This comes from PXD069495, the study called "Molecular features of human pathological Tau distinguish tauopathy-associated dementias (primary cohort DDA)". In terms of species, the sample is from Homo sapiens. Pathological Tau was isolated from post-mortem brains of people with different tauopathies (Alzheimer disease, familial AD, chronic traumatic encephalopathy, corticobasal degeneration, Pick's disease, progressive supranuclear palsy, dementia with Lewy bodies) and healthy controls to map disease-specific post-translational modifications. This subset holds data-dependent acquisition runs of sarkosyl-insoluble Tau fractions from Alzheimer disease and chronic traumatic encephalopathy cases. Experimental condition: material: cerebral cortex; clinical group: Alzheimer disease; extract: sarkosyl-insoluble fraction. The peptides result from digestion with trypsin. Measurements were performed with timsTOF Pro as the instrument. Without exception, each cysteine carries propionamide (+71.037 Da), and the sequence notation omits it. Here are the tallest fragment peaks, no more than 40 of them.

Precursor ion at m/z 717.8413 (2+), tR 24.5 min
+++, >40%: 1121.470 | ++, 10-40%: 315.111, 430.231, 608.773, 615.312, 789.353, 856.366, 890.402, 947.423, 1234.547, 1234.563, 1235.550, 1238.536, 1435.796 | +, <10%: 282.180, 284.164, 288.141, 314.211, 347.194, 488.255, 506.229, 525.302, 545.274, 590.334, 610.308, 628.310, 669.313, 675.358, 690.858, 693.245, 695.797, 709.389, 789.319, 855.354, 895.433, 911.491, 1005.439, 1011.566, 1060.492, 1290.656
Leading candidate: TVLCGTCGQPADK - 0.99
Theoretical neutral mass: 1433.6643 Da
Matched intensity: 57%
Cleavages seen: 7 of 12
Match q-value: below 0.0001
Source protein: Prelamin-A/C (LMNA, P02545)
Position in protein: 585-597
Organism: Homo sapiens
Assigned peaks:
ion	m/z
b3	314.211
y4	430.231
b4	488.255
b5	545.274
y11-H2O++	608.773
y6	615.312
b6-H2O	628.310
y7	789.353
y8	890.402
y9	947.423
b9	1005.439
y10	1121.470
y11	1234.563